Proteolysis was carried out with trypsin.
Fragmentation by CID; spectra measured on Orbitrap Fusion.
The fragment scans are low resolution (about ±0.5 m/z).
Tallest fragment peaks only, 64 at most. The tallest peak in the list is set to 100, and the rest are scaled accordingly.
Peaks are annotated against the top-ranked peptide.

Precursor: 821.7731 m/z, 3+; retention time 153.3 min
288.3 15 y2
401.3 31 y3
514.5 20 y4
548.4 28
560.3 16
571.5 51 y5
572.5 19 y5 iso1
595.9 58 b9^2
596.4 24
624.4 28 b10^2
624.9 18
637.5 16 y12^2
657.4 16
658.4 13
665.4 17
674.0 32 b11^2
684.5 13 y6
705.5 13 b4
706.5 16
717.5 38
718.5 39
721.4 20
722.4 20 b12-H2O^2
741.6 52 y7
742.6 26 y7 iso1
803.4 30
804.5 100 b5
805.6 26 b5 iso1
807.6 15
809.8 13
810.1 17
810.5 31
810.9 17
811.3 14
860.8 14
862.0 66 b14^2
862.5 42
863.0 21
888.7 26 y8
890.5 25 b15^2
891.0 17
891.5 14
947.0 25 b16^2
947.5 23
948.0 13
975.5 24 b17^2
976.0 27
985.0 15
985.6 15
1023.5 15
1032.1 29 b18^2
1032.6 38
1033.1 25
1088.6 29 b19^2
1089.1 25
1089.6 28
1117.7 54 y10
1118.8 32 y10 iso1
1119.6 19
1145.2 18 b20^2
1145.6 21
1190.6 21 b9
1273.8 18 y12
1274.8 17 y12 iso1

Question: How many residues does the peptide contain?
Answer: Length: 21 residues.

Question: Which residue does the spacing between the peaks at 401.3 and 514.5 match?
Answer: The residue mass of leucine or isoleucine (L/I) is 113.1, which matches the gap of 113.2.

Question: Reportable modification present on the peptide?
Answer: Yes. Present: an iTRAQ 8-plex tag on the N-terminus.

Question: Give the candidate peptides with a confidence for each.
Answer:
* [iTRAQ8plex]-DLTAVSNNAGVDNFGLGLLLR 0.99